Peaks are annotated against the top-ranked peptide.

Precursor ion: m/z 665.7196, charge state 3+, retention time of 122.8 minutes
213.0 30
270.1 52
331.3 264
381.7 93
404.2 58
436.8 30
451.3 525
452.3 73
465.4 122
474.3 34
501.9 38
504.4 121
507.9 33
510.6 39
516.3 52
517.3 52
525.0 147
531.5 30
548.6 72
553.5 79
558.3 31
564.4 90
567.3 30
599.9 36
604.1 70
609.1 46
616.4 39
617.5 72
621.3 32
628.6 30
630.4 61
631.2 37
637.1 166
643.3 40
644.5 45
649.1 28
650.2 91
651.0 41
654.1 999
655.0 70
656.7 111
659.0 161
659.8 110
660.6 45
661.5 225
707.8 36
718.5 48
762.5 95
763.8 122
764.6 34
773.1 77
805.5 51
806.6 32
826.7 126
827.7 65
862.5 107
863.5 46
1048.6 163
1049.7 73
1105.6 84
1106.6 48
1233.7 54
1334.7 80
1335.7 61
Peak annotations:
| m/z | ion |
|---|---|
| 451.3 | y1 |
| 331.3 | y3^2+ |
| 661.5 | y3 |
| 1048.6 | b7 |
| 659.0 | b10-H2O^2+ |
| 525.0 | b7^2+ |
| 465.4 | y6-H2O^2+ |
| 763.8 | b12-H2O^2+ |
| 862.5 | b6 |
| 762.5 | y4 |
| 381.7 | y4^2+ |
| 564.4 | y2 |
| 1105.6 | b8 |
| 1334.7 | b10 |
| 553.5 | b8^2+ |
| 773.1 | b12^2+ |
| 452.3 | y1 isotope |
| 1049.7 | b7 isotope |
| 617.5 | b9^2+ |
| 630.4 | y9-H2O^2+ |
| 1335.7 | b10 isotope |
| 404.2 | b1 |
| 1233.7 | b9 |
| 517.3 | b2 |
| 805.5 | b5 |
| 718.5 | b4 |
| 1106.6 | b8 isotope |
| 863.5 | b6 isotope |
| 644.5 | y3-NH3 |
| 474.3 | y6^2+ |
| 806.6 | b5 isotope |
| 567.3 | y7^2+ |
Proposed peptides:
- (tmtpro)-VLSNSGWGQTPIK(tmtpro): confident
Molecular formula: C78[13C]14H149N19[15N]4O25
Theoretical neutral mass: 1994.1446 Da
Explained intensity: 54%
Backbone bonds with an ion: 11 of 12
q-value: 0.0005
From protein: Trinucleotide repeat-containing gene 6A protein (TNRC6A, Q8NDV7)
Precursor neutral mass: 1994.137 Da
Residues the ladder does not order: S3-N4

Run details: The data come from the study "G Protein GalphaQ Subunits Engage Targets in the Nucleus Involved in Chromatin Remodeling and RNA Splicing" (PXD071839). The sample derives from Homo sapiens. The sample: strain: HEK293A; material: cells; extract: streptavidin pulldown of biotinylated proteins; multiplexed conditions: Galphaq(Q209L)-TurboID, Galphaq(wild type)-TurboID, TurboID-CaaX control. Protease for the digest: trypsin. Precursors were fragmented using CID; instrument: Orbitrap Fusion. Fragment m/z values are accurate only to about 0.5.